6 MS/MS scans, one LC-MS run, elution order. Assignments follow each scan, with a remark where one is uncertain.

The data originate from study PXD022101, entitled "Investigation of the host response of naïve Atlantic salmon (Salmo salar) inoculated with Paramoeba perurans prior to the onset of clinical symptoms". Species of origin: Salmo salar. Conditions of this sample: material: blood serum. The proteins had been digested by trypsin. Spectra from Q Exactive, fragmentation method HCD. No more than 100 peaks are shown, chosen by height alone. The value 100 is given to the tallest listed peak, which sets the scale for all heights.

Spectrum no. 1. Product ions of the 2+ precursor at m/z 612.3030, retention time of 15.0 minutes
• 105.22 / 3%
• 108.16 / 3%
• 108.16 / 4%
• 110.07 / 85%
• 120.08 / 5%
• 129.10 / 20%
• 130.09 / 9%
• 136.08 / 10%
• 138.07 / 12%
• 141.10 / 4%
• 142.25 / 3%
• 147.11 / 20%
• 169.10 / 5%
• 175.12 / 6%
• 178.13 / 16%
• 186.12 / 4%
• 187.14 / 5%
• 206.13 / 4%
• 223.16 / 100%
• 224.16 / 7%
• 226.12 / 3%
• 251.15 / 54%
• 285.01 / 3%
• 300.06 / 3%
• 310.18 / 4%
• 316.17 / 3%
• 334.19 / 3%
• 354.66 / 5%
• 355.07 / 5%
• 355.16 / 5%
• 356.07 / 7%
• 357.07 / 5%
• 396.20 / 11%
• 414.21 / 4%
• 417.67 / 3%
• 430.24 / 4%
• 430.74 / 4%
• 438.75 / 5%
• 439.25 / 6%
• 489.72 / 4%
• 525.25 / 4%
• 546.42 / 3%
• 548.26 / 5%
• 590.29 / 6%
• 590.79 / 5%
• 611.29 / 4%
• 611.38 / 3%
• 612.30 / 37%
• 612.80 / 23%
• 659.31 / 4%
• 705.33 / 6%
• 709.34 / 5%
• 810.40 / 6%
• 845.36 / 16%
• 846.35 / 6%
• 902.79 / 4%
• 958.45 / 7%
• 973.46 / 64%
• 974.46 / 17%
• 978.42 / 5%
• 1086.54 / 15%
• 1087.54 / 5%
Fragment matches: 147.11 (y_1), 709.34 (y_6), 810.40 (y_7), 973.46 (y_8), 1086.54 (y_9), 251.15 (b_2), 414.21 (b_3), 489.72 (b_8++), 129.10 (y_1-H2O), 130.09 (y_1-NH3), 396.20 (b_3-H2O), 223.16 (a_2), 612.30 (precursor++), 110.07 (H immonium), 136.08 (Y immonium), 224.16 (a_2 M+1), 612.80 (precursor++ M+1), 974.46 (y_8 M+1), 1087.54 (y_9 M+1)
Best candidate: HIYTPEQSVK and a sodium ion in place of a proton (+21.982 Da), position not fixed by the fragments
Chance of being right: 0.90
Close rivals: none close
Source protein: Complement C5 isoform X1 (c5, A0A1S3PRG9) | Location: 132-141

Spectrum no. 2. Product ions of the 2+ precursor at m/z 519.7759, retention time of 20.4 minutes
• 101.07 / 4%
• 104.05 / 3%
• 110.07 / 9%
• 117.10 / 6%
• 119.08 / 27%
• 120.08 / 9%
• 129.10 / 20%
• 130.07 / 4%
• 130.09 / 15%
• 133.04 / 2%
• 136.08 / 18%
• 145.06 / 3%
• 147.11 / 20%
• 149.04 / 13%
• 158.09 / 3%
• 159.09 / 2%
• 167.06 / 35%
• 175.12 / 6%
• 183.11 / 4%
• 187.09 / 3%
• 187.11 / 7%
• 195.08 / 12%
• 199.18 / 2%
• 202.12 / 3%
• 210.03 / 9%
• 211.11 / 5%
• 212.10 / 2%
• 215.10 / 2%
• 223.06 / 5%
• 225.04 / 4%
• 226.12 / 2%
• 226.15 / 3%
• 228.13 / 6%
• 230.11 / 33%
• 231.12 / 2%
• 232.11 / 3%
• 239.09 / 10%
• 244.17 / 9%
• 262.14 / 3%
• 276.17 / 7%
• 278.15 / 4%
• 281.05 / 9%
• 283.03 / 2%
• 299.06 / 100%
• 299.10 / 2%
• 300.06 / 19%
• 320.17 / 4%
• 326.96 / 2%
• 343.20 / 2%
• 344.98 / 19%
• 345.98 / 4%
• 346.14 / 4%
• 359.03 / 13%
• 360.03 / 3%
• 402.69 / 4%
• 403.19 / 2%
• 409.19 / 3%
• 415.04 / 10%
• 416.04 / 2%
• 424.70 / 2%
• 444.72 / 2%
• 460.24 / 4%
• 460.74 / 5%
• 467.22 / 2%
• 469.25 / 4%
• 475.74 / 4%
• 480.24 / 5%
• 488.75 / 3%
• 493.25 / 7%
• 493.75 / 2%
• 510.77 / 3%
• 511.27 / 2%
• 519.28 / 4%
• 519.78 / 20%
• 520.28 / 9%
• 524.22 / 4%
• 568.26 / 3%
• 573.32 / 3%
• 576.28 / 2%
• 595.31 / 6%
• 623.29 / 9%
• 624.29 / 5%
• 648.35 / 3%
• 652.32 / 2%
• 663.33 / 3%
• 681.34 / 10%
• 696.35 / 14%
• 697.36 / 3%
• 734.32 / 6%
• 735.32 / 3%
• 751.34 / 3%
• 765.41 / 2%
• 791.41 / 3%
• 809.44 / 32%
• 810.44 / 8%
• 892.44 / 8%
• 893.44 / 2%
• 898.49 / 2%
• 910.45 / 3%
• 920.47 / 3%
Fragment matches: 147.11 (y_1), 595.31 (y_5), 696.35 (y_6), 809.44 (y_7), 469.25 (y_8++), 230.11 (b_2), 343.20 (b_3), 892.44 (b_8), 129.10 (y_1-H2O), 130.09 (y_1-NH3), 480.24 (y_4-H2O), 920.47 (y_8-NH3), 460.24 (y_8-H2O++), 460.74 (y_8-NH3++), 212.10 (b_2-H2O), 202.12 (a_2), 510.77 (precursor-H2O++), 519.78 (precursor++), 101.07 (Q immonium), 231.12 (b_2 M+1), 511.27 (precursor-H2O++ M+1), 520.28 (precursor++ M+1), 697.36 (y_6 M+1), 810.44 (y_7 M+1), 893.44 (b_8 M+1)
Best candidate: TQITPLTDK and a sodium ion in place of a proton (+21.982 Da), position not fixed by the fragments
Chance of being right: 0.90
Close rivals: none close
Source protein: Type-4 ice-structuring protein LS-12 (AFP4, B5XDA4) | Location: 63-71

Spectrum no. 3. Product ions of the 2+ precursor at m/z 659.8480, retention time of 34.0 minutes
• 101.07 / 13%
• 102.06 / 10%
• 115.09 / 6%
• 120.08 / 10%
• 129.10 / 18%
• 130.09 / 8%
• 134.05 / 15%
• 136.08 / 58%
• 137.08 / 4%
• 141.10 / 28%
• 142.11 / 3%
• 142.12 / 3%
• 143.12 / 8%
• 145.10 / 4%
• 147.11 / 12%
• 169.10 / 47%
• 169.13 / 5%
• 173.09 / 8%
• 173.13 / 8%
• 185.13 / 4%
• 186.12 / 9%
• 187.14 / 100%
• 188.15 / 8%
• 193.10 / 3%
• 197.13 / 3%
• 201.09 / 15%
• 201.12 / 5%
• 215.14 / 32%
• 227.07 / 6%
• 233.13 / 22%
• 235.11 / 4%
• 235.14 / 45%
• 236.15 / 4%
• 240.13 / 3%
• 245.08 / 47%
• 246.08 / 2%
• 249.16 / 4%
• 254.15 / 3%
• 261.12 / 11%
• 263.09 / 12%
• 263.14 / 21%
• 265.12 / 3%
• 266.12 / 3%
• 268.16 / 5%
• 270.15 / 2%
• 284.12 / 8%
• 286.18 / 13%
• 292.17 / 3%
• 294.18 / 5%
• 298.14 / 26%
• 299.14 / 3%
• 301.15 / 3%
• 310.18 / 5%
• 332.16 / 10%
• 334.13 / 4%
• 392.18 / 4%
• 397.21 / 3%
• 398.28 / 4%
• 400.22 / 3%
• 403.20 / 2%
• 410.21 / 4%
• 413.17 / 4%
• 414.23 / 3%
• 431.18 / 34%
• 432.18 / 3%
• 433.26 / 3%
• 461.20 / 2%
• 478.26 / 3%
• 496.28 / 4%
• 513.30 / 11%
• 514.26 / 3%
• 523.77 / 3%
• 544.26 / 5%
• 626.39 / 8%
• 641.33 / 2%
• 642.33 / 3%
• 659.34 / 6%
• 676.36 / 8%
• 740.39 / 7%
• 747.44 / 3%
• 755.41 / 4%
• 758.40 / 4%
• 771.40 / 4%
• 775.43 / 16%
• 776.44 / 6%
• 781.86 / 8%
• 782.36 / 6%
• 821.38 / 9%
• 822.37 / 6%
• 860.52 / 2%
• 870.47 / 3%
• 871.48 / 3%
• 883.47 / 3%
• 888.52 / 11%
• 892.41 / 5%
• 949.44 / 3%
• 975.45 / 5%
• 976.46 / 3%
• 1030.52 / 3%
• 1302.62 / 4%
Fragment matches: 134.05 (y_1), 263.09 (y_2), 334.13 (y_3), 431.18 (y_4), 544.26 (y_5), 263.14 (b_2), 676.36 (b_5), 775.43 (b_6), 888.52 (b_7), 245.08 (y_2-H2O), 413.17 (y_4-H2O), 758.40 (b_6-NH3), 235.14 (a_2), 747.44 (a_6), 860.52 (a_7), 298.14 (internal-PAE), 392.18 (internal-YLD), 398.28 (internal-K[+57.0215]VL), 400.22 (internal-DK[+57.0215]V), 513.30 (internal-LDK[+57.0215]V), 102.06 (E immonium), 136.08 (Y immonium), 137.08 (Y immonium M+1), 236.15 (a_2 M+1), 246.08 (y_2-H2O M+1), 299.14 (internal-PAE M+1), 432.18 (y_4 M+1), 776.44 (b_6 M+1)
Best candidate: VYLDK[+57.0215]VLPAED
Chance of being right: 0.75
Close rivals: none close

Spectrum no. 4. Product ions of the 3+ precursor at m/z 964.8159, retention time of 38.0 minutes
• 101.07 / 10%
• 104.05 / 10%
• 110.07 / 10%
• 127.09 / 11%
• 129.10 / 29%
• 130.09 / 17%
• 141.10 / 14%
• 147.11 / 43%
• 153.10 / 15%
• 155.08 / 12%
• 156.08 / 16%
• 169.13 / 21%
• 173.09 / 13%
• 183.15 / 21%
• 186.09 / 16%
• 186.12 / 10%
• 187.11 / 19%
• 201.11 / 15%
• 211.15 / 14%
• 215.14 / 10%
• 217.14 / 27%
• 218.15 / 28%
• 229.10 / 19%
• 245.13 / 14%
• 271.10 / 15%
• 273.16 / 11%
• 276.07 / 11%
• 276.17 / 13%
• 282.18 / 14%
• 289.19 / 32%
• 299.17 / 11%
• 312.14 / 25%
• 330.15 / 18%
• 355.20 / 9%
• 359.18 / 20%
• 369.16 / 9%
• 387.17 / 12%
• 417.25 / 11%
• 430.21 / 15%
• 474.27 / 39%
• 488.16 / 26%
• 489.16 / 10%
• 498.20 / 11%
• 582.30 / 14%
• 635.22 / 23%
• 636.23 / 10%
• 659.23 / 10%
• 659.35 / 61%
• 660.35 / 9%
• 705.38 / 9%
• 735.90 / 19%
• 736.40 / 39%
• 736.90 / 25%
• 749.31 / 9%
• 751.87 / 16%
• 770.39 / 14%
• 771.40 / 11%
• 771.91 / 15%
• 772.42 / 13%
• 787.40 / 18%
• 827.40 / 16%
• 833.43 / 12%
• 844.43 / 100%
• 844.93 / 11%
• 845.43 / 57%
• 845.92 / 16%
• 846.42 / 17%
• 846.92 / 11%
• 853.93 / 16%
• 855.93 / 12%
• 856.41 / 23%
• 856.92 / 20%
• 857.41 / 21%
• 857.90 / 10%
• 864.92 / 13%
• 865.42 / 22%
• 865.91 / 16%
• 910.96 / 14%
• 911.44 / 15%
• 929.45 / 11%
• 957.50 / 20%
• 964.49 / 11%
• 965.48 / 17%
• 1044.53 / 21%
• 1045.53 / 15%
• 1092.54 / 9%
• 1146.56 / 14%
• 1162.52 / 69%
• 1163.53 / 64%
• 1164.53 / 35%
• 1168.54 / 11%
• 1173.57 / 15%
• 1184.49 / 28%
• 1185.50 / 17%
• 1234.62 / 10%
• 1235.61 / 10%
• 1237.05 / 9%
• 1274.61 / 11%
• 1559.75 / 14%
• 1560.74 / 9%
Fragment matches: 147.11 (y_1), 218.15 (y_2), 289.19 (y_3), 417.25 (y_4), 474.27 (y_5), 659.35 (y_7), 787.40 (y_8), 844.43 (y_9), 957.50 (y_10), 1044.53 (y_11), 1173.57 (y_12), 1274.61 (y_13), 751.87 (y_15++), 1559.75 (y_16), 845.43 (y_25+++), 245.13 (b_2), 359.18 (b_3), 430.21 (b_4), 865.42 (b_7), 1092.54 (b_9), 582.30 (b_10++), 1234.62 (b_11), 129.10 (y_1-H2O), 130.09 (y_1-NH3), 770.39 (y_8-NH3), 827.40 (y_9-NH3), 856.41 (y_18-H2O++), 1146.56 (b_10-NH3), 217.14 (a_2), 127.09 (internal-GP-CO), 155.08 (internal-GP), 186.09 (internal-NA), 201.11 (internal-PM-CO), 229.10 (internal-PM), 273.16 (internal-SK[+57.0215]), 299.17 (internal-VQA), 312.14 (internal-PMT-H2O), 330.15 (internal-PMT), 387.17 (internal-GPMT), 101.07 (Q immonium), 104.05 (M immonium), 660.35 (y_7 M+1), 856.92 (y_18-H2O++ M+1), 1045.53 (y_11 M+1), 1560.74 (y_16 M+1)
Best candidate: LMNAYSK[+57.0215]VQAAVGPMTESLGQGQGQAAK
Chance of being right: 0.70
Close rivals: none close

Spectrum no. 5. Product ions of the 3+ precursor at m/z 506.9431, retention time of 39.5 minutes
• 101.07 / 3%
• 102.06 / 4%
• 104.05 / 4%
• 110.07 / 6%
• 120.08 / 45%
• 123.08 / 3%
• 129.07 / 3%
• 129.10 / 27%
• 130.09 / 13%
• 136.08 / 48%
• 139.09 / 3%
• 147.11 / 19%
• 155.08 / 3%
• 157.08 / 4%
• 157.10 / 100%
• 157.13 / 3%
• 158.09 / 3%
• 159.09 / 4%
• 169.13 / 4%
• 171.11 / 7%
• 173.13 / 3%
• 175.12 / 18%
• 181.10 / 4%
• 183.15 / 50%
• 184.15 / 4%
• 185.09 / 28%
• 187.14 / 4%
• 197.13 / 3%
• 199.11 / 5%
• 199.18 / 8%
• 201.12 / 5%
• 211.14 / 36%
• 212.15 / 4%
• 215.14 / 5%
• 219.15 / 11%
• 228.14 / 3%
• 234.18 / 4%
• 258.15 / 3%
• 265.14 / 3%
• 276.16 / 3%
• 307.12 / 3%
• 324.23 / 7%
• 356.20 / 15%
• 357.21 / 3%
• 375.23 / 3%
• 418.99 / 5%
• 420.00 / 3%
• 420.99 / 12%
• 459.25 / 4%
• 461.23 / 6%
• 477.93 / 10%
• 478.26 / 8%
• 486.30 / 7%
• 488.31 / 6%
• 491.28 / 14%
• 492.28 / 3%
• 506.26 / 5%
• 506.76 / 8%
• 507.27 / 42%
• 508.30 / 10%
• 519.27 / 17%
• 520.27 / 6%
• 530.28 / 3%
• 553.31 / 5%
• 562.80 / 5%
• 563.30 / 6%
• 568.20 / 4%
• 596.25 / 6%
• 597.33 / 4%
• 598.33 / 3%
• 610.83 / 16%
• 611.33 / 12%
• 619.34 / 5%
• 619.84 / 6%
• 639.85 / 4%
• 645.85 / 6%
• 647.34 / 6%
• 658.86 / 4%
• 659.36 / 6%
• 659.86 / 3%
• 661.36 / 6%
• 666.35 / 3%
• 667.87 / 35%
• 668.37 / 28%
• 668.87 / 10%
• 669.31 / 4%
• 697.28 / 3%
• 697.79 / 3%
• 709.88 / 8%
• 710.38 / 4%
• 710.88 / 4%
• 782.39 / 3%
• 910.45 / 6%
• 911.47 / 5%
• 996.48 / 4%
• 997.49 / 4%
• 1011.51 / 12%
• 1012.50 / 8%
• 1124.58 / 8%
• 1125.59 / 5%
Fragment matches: -
Best candidate: none found

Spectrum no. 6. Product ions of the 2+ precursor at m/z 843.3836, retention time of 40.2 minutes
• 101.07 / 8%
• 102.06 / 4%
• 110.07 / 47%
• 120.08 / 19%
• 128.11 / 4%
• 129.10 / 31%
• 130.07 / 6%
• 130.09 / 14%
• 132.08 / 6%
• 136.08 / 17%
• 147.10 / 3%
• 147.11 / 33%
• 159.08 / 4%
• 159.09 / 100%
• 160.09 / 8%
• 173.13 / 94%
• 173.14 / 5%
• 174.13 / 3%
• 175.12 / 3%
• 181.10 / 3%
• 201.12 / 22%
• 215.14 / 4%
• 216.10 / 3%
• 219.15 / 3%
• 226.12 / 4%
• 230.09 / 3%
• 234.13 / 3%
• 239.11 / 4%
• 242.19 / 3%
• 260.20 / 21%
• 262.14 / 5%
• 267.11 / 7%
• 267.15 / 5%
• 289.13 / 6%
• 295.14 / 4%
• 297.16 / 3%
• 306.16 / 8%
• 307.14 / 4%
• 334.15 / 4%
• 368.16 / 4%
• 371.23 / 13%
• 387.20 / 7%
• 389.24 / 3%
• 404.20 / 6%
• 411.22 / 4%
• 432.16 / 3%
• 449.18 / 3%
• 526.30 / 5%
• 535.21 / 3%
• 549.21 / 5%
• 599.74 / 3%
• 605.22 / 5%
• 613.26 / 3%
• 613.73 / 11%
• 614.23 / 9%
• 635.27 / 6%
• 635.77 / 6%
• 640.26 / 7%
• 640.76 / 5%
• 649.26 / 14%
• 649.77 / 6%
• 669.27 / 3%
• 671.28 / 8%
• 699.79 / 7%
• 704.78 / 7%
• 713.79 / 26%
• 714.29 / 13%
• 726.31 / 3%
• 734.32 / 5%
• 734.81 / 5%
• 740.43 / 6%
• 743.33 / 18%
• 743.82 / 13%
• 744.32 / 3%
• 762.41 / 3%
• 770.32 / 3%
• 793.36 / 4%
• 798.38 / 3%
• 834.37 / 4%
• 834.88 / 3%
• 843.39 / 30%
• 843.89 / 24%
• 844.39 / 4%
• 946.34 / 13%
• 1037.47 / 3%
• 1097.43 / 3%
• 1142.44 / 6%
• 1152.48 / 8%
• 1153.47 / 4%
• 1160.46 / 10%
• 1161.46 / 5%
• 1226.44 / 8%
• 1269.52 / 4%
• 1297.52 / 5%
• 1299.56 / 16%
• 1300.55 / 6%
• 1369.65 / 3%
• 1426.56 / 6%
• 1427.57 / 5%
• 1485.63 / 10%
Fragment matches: 147.11 (y_1), 260.20 (y_2), 389.24 (y_3), 526.30 (y_4), 740.43 (y_6), 1037.47 (y_8), 1152.48 (y_9), 1299.56 (y_10), 1485.63 (y_11), 743.33 (y_11++), 201.12 (b_2), 387.20 (b_3), 946.34 (b_7), 1160.46 (b_9), 1297.52 (b_10), 649.26 (b_10++), 1426.56 (b_11), 713.79 (b_11++), 770.32 (b_12++), 129.10 (y_1-H2O), 130.09 (y_1-NH3), 242.19 (y_2-H2O), 371.23 (y_3-H2O), 734.32 (y_11-H2O++), 1142.44 (b_9-H2O), 640.26 (b_10-H2O++), 704.78 (b_11-H2O++), 173.13 (a_2), 834.37 (precursor-H2O++), 834.88 (precursor-NH3++), 843.39 (precursor++), 215.14 (internal-LT), 239.11 (internal-TH), 267.11 (internal-HE), 306.16 (internal-WF-CO), 334.15 (internal-WF), 368.16 (internal-THE), 449.18 (internal-WFD), 102.06 (E immonium), 110.07 (H immonium), 120.08 (F immonium), 159.09 (W immonium), 160.09 (W immonium M+1), 174.13 (a_2 M+1), 640.76 (b_10-H2O++ M+1), 649.77 (b_10++ M+1), 714.29 (b_11++ M+1), 734.81 (y_11-H2O++ M+1), 743.82 (y_11++ M+1), 744.32 (y_11++ M+2), 843.89 (precursor++ M+1), 844.39 (precursor++ M+2), 1161.46 (b_9 M+1), 1427.57 (b_11 M+1)
Best candidate: TVWFDC[+57.0215]DLTHEIK with a sodium ion in place of a proton (+21.982 Da) (unlocalised)
Chance of being right: 0.90
Close rivals: none close
Source protein: Complement factor H-like (LOC106598656, A0ABM3EHC4)